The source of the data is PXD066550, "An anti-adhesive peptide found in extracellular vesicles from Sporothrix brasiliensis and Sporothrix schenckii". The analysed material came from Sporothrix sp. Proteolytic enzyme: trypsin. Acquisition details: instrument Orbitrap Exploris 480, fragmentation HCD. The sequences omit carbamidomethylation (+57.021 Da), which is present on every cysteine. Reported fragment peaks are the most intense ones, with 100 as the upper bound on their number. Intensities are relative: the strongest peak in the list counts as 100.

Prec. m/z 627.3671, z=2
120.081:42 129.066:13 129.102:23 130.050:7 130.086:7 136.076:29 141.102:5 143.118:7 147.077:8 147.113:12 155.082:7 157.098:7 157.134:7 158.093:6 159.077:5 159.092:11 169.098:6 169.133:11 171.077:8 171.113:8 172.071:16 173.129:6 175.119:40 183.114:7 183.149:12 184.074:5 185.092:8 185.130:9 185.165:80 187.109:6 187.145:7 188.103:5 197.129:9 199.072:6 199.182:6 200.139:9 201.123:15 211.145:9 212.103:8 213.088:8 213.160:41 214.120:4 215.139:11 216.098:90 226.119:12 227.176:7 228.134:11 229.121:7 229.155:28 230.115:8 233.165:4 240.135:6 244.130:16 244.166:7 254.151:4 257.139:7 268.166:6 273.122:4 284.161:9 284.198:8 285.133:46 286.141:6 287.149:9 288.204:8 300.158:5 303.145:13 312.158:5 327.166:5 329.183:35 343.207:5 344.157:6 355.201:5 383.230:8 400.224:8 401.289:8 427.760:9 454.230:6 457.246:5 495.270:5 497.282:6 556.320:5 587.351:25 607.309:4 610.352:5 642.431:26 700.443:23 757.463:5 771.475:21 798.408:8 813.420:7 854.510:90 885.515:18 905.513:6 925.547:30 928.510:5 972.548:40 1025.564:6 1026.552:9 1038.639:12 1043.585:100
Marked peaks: 175.119 is y1 +R, 288.204 is y2 +L, 401.289 is y3 +L, 642.431 is y5 +LQ, 757.463 is y6 +D, 854.510 is y7 +P, 427.760 is y7^2, 925.547 is y8 +A, 1038.639 is y9 +L, 216.098 is b2 +TN, 329.183 is b3 +L, 400.224 is b4 +A, 497.282 is b5 +P, 158.093 is y1-NH3, 199.072 is b2-NH3, 312.158 is b3-NH3, 188.103 is a2, 454.230 is internal PDLQ
Sequence: TNLAPDLQLLR (prob. 0.99)
Elemental formula: C55H96N16O17 | Theoretical neutral mass: 1252.7139 Da | Bond coverage: 8 of 10 | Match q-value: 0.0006 | Precursor neutral mass: 1252.720 Da | Order not fixed by the main ion series: T1-N2, L7-Q8